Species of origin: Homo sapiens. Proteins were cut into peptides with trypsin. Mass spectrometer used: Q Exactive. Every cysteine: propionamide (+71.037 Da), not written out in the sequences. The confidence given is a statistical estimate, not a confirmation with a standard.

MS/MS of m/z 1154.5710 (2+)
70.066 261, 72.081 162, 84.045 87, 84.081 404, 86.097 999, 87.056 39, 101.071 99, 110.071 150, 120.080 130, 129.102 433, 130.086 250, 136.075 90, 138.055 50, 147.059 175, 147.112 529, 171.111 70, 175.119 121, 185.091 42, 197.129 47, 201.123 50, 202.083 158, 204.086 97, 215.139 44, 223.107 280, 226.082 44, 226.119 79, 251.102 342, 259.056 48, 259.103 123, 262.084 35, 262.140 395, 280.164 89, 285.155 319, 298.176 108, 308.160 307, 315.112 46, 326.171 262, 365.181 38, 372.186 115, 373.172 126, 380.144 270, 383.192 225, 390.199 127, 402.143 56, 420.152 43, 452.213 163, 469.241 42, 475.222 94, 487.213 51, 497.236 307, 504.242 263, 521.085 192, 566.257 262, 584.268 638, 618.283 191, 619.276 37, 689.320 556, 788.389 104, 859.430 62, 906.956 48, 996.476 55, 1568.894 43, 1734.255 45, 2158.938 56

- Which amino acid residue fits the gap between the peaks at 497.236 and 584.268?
  Here the gap is 87.032, a match for serine (S) with its residue mass of 87.032.

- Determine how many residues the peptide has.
  Length: 22 residues.

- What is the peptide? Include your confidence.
  (-17.03)-QTIGNSCGTIGLIHAVANNQDK
Confidence: secure

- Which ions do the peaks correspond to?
  72.081 (imm(V)), 84.045 (a1), 84.081 (imm(K-NH3)), 86.097 (imm(L/I)), 87.056 (imm(N)), 101.071 (imm(Q)), 110.071 (imm(H)), 129.102 (y1-H2O), 130.086 (y1-NH3), 147.112 (y1), 171.111 (int IG), 185.091 (a2), 197.129 (int TI-H2O), 202.083 (int NS), 215.139 (int TI), 259.103 (int GNS), 262.084 (int SC), 262.140 (y2), 285.155 (int IGN), 298.176 (a3), 308.160 (b3-H2O), 326.171 (b3), 365.181 (b4-H2O), 372.186 (y3-H2O), 373.172 (y3-NH3), 383.192 (b4), 390.199 (y3), 420.152 (int SCGT), 469.241 (a5), 487.213 (y4-NH3), 497.236 (b5), 504.242 (y4), 566.257 (b6-H2O), 584.268 (b6), 618.283 (y5), 689.320 (y6), 788.389 (y7), 859.430 (y8), 996.476 (y9)

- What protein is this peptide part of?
  Ubiquitin carboxyl-terminal hydrolase isozyme L1 (UCHL1, P09936), residues 84 to 105.

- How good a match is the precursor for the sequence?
  The mass error is -0.1 ppm, as the calculated m/z is 1154.5711.